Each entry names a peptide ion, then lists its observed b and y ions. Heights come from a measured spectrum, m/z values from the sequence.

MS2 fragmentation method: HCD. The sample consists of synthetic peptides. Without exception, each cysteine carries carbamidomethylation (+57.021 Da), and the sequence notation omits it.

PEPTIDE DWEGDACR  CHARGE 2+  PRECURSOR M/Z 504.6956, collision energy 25
175.119  30 [y1+], 302.114  450 [b2+]
335.150  30 [y2+], 406.187  120 [y3+]
431.156  70 [b3+], 447.182  30 [y7++]
521.214  60 [y4+], 578.235  750 [y5+]
707.278  1000 [y6+]

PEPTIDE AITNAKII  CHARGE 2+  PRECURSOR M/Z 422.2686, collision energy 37
132.102  600 [y1+], 185.128  1000 [b2+]
245.186  329 [y2+], 286.176  86 [b3+]
373.281  471 [y3+], 400.219  100 [b4+]
444.318  229 [y4+], 471.256  143 [b5+]
558.361  114 [y5+], 659.409  143 [y6+]
712.435  43 [b7+]

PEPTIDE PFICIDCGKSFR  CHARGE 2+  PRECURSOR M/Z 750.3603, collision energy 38
175.119  160 [y1+], 245.128  1000 [b2+]
322.187  50 [y2+], 358.213  130 [b3+]
377.687  20 [y6++], 409.219  110 [y3+]
435.200  20 [y7++], 491.742  10 [y8++]
518.243  70 [b4+], 537.314  30 [y4+]
571.758  90 [y9++], 594.336  110 [y5+]
628.300  30 [y10++], 754.366  570 [y6+]
869.393  390 [y7+], 982.477  270 [y8+]
1142.508  600 [y9+], 1255.592  320 [y10+]
1402.661  90 [y11+]

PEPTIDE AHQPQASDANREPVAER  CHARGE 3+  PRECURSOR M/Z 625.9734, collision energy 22
209.103  364 [b2+], 337.162  364 [b3+]
770.379  1000 [y14++], 834.408  455 [y15++]

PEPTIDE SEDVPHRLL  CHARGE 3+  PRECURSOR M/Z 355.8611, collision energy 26
217.082  90 [b2+], 269.677  70 [y4++]
318.203  1000 [y5++], 332.109  20 [b3+]
367.737  60 [y6++], 401.287  80 [y3+]
425.251  90 [y7++], 489.772  50 [y8++]
538.346  190 [y4+], 635.399  680 [y5+]
734.467  10 [y6+]

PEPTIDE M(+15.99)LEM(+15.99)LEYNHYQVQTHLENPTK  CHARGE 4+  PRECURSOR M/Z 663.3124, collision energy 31
147.113  1000 [y1+], 261.127  667 [b2+]
345.213  439 [y3+], 390.169  409 [b3+]
419.725  197 [y7++], 459.256  227 [y4+]
470.248  91 [y8++], 532.271  212 [y13+++]
534.278  106 [y9++], 537.205  91 [b4+]
570.285  212 [y14+++], 583.812  197 [y10++]
588.299  439 [y5+], 624.639  258 [y15+++]
650.289  106 [b5+], 667.654  424 [y16+++]
701.383  636 [y6+], 705.348  621 [y17+++]
729.373  621 [y12++], 754.360  379 [y18+++]
769.345  106 [b18+++], 797.374  485 [y19+++]
797.902  333 [y13++], 835.069  91 [y20+++]
838.442  485 [y7+], 854.924  197 [y14++]
936.455  455 [y15++], 939.489  364 [y8+]
1000.977  348 [y16++], 1067.548  273 [y9+]
1166.616  136 [y10+], 1294.675  121 [y11+]